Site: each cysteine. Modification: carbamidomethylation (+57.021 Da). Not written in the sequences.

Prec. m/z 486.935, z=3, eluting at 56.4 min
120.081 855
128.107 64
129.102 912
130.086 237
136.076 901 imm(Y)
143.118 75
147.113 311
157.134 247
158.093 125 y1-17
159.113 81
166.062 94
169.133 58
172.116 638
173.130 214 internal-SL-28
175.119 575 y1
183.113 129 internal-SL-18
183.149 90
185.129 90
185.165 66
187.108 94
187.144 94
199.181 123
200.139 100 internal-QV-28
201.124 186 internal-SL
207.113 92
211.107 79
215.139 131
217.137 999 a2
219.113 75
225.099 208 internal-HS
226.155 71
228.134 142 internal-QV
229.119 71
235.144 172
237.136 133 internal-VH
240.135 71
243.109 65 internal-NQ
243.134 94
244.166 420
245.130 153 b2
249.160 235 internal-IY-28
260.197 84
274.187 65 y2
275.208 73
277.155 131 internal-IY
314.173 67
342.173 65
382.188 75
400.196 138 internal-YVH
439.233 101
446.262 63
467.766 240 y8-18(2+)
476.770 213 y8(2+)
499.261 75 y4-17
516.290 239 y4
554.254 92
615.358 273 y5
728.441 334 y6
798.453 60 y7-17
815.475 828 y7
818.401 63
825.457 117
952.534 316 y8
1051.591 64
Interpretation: MIYVHSLVNQVR
Confidence: confident
Calculated mass: 1457.7813 Da
Bond coverage: 8 of 11
From protein: Glycosyl hydrolase, family 57 (TDE_1395, Q73MW1)
Location: 297-308
Precursor neutral mass: 1457.783 Da

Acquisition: organism=Treponema denticola ATCC 35405. Sample conditions: strain: ATCC 35405. Proteins were proteolysed with trypsin. The fragmentation method was HCD, and the measurements were made on Q Exactive.